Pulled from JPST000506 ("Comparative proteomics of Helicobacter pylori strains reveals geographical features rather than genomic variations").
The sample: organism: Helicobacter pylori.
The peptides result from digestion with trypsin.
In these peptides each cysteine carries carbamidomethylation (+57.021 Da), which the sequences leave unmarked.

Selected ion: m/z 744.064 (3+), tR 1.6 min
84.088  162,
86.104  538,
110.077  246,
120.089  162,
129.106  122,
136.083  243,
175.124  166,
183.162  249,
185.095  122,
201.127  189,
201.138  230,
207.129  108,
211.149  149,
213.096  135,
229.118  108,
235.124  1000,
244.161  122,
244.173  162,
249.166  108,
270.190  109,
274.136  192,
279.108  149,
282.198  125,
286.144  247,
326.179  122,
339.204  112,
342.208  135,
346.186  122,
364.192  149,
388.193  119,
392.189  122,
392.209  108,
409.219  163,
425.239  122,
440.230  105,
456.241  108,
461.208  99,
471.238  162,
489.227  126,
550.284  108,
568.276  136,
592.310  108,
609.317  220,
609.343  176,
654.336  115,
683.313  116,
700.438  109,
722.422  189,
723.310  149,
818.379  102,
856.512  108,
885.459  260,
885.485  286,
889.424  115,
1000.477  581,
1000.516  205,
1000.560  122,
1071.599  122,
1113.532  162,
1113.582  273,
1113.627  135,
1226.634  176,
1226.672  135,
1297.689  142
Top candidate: HPTSGKDPLALIDYISLYAR (confidence 90%)
Formula: C102H160N26O30; Backbone bonds with an ion: 7 of 19; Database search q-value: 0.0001; Species: Helicobacter pylori; Measured neutral mass: 2229.170 Da; Order not fixed by the main ion series: H1-A10, S16-L17, Y18-R20
Fragment assignments:
392.189	y3-NH3
409.219	y3
592.310	y5-NH3
609.343	y5
722.422	y6
885.485	y7
1000.516	y8
1113.582	y9
1226.672	y10